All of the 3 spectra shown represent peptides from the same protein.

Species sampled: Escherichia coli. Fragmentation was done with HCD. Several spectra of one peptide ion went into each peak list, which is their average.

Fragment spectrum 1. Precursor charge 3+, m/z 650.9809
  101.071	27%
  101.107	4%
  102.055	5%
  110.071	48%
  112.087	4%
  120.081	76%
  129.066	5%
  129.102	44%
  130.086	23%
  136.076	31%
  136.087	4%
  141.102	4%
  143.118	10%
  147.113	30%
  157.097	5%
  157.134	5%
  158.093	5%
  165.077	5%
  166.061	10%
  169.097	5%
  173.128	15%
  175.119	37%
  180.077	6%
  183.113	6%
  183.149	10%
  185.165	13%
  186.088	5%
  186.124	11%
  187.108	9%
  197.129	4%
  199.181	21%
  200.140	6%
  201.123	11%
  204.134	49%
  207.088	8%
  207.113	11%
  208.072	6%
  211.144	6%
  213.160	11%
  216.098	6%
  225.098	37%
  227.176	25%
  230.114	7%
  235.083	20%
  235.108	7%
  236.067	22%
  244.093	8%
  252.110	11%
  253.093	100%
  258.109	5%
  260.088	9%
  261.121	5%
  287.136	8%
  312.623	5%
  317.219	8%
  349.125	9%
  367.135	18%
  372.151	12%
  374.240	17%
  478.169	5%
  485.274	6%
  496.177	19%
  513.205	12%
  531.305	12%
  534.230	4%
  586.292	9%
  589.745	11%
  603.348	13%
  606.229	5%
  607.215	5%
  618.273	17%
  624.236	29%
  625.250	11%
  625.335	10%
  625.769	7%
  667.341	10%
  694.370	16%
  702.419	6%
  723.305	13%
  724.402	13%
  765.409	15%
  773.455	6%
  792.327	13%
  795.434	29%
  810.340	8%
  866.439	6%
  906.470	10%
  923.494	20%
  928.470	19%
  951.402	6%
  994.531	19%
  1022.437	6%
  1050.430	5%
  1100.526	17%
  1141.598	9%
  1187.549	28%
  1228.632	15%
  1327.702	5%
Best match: DHNEQVSFAQAVTQGLGK, carrying a sodium ion in place of a proton (+21.982 Da) at an undetermined site
ID confidence: 0.99
Could also be: none close
Marked peaks: y1 (169.097) | y6 (625.335) | y7 (724.402) | y8 (795.434) | y9 (923.494) | y10 (994.531) | y11 (1141.598) | y12 (1228.632) | y13 (1327.702) | b2 (253.093) | b3 (367.135) | b4 (496.177) | b5 (624.236) | b5(2+) (312.623) | b6 (723.305) | b7 (810.340) | y9-NH3 (906.470) | b2-H2O (235.083) | b3-H2O (349.125) | b4-H2O (478.169) | b5-H2O (606.229) | b5-NH3 (607.215) | b7-H2O (792.327) | a2 (225.098) | int(TQG) (287.136) | int(NEQ) (372.151) | Imm-Q (101.071) | Imm-K (101.107) | Imm-E (102.055) | Imm-H (110.071) | Imm-F (120.081) | b5 M+1 (625.250)

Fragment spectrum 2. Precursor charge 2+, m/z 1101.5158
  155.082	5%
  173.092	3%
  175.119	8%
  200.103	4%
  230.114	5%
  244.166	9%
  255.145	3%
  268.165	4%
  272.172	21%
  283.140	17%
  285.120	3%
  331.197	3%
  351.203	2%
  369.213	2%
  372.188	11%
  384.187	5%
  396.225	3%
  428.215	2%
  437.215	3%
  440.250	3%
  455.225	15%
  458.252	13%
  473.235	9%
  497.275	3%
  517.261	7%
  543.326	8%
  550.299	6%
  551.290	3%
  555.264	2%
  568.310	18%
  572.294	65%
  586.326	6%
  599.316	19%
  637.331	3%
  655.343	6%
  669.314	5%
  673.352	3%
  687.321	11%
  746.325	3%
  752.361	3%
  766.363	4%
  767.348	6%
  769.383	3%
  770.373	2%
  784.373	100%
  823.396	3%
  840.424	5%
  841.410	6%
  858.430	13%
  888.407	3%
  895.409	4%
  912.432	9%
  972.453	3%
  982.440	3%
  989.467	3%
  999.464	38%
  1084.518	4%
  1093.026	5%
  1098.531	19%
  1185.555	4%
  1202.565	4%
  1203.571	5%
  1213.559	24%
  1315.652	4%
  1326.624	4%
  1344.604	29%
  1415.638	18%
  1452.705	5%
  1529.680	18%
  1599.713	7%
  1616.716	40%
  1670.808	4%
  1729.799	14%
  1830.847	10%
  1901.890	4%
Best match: ATQATLSNAMDVSQPN[Deamidated]NWPR
ID confidence: 0.90
Could also be: ATQATLSNAMDVSQPNN[Deamidated]WPR - 0.05
These differ only in where the modification sits.
Marked peaks (top candidate): y1 (175.119) | y2 (272.172) | y3 (458.252) | y4 (572.294) | y5 (687.321) | y6 (784.373) | y7 (912.432) | y8 (999.464) | y9 (1098.531) | y10 (1213.559) | y11 (1344.604) | y12 (1415.638) | y13 (1529.680) | y14 (1616.716) | y15 (1729.799) | y16 (1830.847) | y17 (1901.890) | b2 (173.092) | b4 (372.188) | b5 (473.235) | b6 (586.326) | b7 (673.352) | b9 (858.430) | b10 (989.467) | b12 (1203.571) | y2-NH3 (255.145) | y4-NH3 (555.264) | y6-NH3 (767.348) | y7-NH3 (895.409) | y8-NH3 (982.440) | b2-H2O (155.082) | b3-H2O (283.140) | b5-H2O (455.225) | b6-H2O (568.310) | b7-H2O (655.343) | b8-H2O (769.383) | b8-NH3 (770.373) | b9-H2O (840.424) | b9-NH3 (841.410) | b10-NH3 (972.453) | b12-H2O (1185.555) | int(QA) (200.103) | int(TQ) (230.114)

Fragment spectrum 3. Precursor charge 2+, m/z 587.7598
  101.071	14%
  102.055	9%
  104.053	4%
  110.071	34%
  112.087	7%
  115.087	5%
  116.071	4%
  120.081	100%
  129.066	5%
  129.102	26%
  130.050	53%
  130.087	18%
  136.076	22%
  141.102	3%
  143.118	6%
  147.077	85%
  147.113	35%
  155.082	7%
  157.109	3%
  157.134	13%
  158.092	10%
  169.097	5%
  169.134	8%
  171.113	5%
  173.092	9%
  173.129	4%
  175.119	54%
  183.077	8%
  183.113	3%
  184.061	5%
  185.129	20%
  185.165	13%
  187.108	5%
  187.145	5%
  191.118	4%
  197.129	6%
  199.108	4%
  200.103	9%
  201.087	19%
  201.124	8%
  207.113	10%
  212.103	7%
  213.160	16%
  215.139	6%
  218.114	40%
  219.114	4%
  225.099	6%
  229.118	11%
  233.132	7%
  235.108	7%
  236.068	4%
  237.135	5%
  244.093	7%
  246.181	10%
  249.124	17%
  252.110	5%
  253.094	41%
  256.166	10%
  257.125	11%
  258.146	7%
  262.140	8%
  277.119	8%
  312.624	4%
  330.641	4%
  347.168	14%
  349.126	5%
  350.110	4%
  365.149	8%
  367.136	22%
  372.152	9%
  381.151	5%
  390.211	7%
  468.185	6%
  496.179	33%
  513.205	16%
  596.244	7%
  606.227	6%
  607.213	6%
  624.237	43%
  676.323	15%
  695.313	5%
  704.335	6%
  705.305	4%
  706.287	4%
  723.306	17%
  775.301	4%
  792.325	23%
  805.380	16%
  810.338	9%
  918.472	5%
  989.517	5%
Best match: DHNEQVSFAQ
ID confidence: 0.99
Could also be: none close
Marked peaks: y1 (147.077) | y2 (218.114) | b2 (253.094) | b3 (367.136) | b4 (496.179) | b5 (624.237) | b5(2+) (312.624) | b6 (723.306) | b7 (810.338) | y1-H2O (129.066) | y1-NH3 (130.050) | y2-H2O (200.103) | y2-NH3 (201.087) | y3-H2O (347.168) | b3-H2O (349.126) | b3-NH3 (350.110) | b5-H2O (606.227) | b5-NH3 (607.213) | b6-NH3 (706.287) | b7-H2O (792.325) | a2 (225.099) | a4 (468.185) | a5 (596.244) | a6 (695.313) | int(VS-H2O) (169.097) | int(VS) (187.108) | int(FA-CO) (191.118) | int(SF-CO) (207.113) | int(FA) (219.114) | int(SF) (235.108) | int(NE) (244.093) | int(HN) (252.110) | int(NEQ) (372.152) | int(HNE) (381.151) | Imm-Q (101.071) | Imm-E (102.055) | Imm-H (110.071) | Imm-F (120.081)

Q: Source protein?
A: Threonine synthase (thrC, P00934).

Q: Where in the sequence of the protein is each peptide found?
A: DHNEQVSFAQ (8-17), DHNEQVSFAQAVTQGLGK (8-25), ATQATLSNAMDVSQPNNWPR (292-311).

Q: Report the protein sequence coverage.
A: 9% coverage, from 38 of 428 residues.